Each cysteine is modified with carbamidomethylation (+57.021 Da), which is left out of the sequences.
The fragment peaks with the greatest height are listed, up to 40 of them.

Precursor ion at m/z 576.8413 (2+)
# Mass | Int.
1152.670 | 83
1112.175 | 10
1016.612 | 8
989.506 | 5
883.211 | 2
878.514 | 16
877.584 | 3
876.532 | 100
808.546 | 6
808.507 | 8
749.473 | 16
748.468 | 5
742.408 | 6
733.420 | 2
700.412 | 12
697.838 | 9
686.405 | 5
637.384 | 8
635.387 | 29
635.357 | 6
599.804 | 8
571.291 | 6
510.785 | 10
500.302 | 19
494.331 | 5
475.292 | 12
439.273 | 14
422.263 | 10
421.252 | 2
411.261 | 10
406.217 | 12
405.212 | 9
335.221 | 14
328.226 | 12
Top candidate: YIQIK[hydroxyisobutyryl]FVR - 0.90
Elemental formula: C56H89N13O13; Theoretical neutral mass: 1151.6703 Da; Precursor mass error: -1.9 ppm; Explained intensity: 50%; Cleavages seen: 4 of 7; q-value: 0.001; Precursor neutral mass: 1151.668 Da; Residues the ladder does not order: Y1-I2, F6-R8
Fragment assignments: 405.212 [b3], 421.252 [y3], 475.292 [internal IK[hydroxyisobutyryl]F], 635.387 [y4], 748.468 [y5], 876.532 [y6], 1152.670 [parent]

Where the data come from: Source species: Mus musculus. Experimental condition: material: kidney. Digestion was done with trypsin. Recorded on timsTOF Pro. Note that fragments of known charge are reported as if singly charged.